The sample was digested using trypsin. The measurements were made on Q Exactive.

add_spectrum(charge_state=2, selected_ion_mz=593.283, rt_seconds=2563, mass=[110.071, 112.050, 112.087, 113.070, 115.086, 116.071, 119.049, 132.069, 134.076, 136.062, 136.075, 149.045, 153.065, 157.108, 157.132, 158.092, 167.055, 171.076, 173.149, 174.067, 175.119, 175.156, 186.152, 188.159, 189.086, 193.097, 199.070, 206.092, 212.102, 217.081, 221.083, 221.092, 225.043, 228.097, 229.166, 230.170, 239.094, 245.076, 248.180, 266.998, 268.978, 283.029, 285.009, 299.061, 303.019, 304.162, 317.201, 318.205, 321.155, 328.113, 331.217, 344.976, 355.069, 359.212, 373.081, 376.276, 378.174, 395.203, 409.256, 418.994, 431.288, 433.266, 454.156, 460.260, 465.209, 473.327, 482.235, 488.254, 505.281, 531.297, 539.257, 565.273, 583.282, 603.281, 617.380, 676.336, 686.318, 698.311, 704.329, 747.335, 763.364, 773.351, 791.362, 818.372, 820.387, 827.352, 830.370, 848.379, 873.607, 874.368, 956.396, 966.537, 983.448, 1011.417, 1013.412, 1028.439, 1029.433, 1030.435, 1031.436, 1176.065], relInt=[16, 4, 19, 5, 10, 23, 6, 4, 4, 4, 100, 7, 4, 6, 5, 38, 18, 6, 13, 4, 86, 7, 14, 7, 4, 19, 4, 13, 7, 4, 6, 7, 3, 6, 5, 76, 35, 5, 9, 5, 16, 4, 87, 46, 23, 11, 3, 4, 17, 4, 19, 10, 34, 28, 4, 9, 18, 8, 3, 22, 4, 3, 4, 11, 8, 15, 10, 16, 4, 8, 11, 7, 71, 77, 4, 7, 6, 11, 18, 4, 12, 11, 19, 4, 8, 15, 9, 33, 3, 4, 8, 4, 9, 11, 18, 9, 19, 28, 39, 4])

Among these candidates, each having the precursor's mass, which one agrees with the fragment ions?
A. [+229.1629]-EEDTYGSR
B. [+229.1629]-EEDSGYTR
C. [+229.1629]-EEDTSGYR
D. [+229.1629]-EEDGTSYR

C.

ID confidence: 99%
Interpreted peaks: imm. R-NH3 112.087, imm. Y 136.075, y1-H2O 157.108, y1-NH3 158.092, TS-H2O internal 171.076, y1 175.119, TS internal 189.086, GY-CO internal 193.097, DT-H2O internal 199.070, DT internal 217.081, GY internal 221.092, intact tag 230.170, ED internal 245.076, y2-NH3 321.155, a1 331.217, b1 359.212, y3-NH3 378.174, y3 395.203, a2 460.260, y4-NH3 465.209, y4 482.235, b2 488.254, y5-H2O 565.273, y5 583.282, b3 603.281, a4 676.336, b4-H2O 686.318, y6 698.311, b4 704.329, a5 763.364, b5-H2O 773.351, b5 791.362, a6 820.387, y7 827.352, b6-H2O 830.370, b6 848.379